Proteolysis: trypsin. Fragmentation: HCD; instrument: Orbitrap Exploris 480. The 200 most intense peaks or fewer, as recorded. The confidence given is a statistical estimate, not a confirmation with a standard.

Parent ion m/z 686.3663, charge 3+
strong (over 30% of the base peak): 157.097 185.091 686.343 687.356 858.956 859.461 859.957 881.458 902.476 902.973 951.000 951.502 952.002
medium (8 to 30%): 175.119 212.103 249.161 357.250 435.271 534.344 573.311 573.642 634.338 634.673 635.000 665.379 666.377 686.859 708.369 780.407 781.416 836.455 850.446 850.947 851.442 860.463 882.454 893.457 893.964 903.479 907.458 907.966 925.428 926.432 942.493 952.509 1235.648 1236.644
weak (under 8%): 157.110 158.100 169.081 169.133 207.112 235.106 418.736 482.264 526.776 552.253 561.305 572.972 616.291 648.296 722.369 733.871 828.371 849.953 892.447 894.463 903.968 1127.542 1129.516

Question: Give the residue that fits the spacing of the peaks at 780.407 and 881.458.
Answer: The two peaks differ by 101.051; this matches threonine (T), residue mass 101.048.

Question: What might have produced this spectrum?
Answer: GVPSPVREPEKTDMVIFR
Confidence: confident, 99%
Close rivals: n/a

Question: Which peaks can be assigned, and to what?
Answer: y1 = 175.12, y3 = 435.27, y4 = 534.34, y5 = 665.38, y6 = 780.41, y7 = 881.46, y10 = 1235.65, y14(2+) = 858.96, y15(2+) = 902.48, y16(2+) = 951.00, y16(3+) = 634.34, b2 = 157.10, y1-H2O = 157.11, y14-H2O(2+) = 849.95, y14-NH3(2+) = 850.45, y16-NH3(2+) = 942.49, int. PS = 185.09, int. PVREPE = 708.37, b2 M+1 = 158.10, y16(3+) M+1 = 634.67, y5 M+1 = 666.38, y6 M+1 = 781.42, y14-NH3(2+) M+1 = 850.95, y14-NH3(2+) M+2 = 851.44, y14(2+) M+1 = 859.46, y14(2+) M+2 = 859.96, y14(2+) M+3 = 860.46, y7 M+1 = 882.45, y15(2+) M+1 = 902.97, y15(2+) M+2 = 903.48, y16(2+) M+1 = 951.50, y16(2+) M+2 = 952.00, y16(2+) M+3 = 952.51, y10 M+1 = 1236.64